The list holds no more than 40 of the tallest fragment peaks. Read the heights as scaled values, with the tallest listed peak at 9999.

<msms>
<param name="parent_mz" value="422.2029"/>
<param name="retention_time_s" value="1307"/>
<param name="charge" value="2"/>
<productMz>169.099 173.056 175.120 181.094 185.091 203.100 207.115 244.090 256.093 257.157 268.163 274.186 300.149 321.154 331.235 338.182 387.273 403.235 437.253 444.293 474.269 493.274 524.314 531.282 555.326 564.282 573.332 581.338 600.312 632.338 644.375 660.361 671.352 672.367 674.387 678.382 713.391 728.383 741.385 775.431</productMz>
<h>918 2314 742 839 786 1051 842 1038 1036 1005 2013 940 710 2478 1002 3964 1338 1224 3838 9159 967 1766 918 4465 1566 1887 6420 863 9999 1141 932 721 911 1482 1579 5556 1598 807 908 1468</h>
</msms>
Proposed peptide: DGAYVYR 99%
Modified residues: none; Molecular formula: C38H54N10O12; Precursor mass error: -1.2 ppm; Matched intensity: 31%; Protein: Aldo-keto reductase family 1 member D1 (Akr1d1, P31210); Location: 52-58; Taxon: Rattus norvegicus; Stretches of unproven order: none
Peak labels:
* 173.056 = b(2)
* 175.120 = y(1)
* 244.090 = b(3)
* 321.154 = y(2)-NH3
* 338.182 = y(2)
* 437.253 = y(3)
* 600.312 = y(4)
* 671.352 = y(5)
* 728.383 = y(6)

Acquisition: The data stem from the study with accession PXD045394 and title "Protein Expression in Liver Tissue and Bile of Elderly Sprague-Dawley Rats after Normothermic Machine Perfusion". The sample originates from Rattus norvegicus. The sample: strain: Sprague-Dawley; material: liver tissue. Digest: trypsin. The mass spectrometer used for acquisition was impact II.